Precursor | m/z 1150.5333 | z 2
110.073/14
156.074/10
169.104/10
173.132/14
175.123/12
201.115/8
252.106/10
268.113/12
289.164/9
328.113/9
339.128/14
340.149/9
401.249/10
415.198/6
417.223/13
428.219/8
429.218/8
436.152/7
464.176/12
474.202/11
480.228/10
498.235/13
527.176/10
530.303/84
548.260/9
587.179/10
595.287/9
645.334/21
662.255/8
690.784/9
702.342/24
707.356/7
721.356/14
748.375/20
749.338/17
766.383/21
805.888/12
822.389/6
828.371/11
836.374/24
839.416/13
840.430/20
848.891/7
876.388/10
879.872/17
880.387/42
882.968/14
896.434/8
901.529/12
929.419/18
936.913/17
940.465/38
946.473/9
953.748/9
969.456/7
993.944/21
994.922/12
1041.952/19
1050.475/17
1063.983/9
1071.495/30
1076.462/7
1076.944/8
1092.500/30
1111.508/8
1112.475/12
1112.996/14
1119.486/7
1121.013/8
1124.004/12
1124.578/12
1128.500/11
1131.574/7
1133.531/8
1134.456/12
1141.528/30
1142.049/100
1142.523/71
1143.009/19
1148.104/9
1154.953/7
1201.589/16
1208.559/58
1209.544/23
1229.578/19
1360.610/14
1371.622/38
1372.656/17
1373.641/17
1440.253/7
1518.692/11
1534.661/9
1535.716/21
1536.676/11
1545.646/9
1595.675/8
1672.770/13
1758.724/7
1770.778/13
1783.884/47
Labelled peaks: 175.123 = y1, 289.164 = y2, 417.223 = y3, 530.303 = y4, 645.334 = y5, 702.342 = y6, 839.416 = y7, 940.465 = y8, 1071.495 = y9, 1208.559 = y10, 1371.622 = y11, 1534.661 = y12, 836.374 = y13(2+), 1758.724 = y14, 879.872 = y14(2+), 936.913 = y15(2+), 993.944 = y16(2+), 1050.475 = y17(2+), 766.383 = b7, 929.419 = b8, 1092.500 = b9, 1229.578 = b10, 1360.610 = b11, 828.371 = b14(2+), 1770.778 = b15, 822.389 = y7-NH3, 1041.952 = y17-NH3(2+), 748.375 = b7-H2O, 749.338 = b7-NH3, 173.132 = a2, 1201.589 = a10, 1141.528 = p-H2O(2+), 1142.049 = p-NH3(2+), 110.073 = imm H, 1209.544 = y10 isotope
Best candidate: SLLNNSHYYHMTHGDLQNR (confidence 0.99)
Modifications: none | Elemental formula: C98H146N32O31S | Calculated mass: 2299.0552 Da | Precursor error: -1.4 ppm | Bonds covered: 17 of 18 | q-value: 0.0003 | From protein: Dihydrolipoyl dehydrogenase (551039, A0A7M7R758) | Residues: 88-106 | Organism: Apis mellifera | Measured neutral mass: 2299.052 Da | Order not shown by the fragments: S1-L2

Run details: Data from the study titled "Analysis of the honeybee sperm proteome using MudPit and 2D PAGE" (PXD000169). Organism of origin: Apis mellifera. Sample conditions: material: sperm; time: adult male, 2-3 weeks after emergence; method: MudPIT, strong cation exchange then C18, Agilent QTOF. Proteins were cut into peptides with trypsin.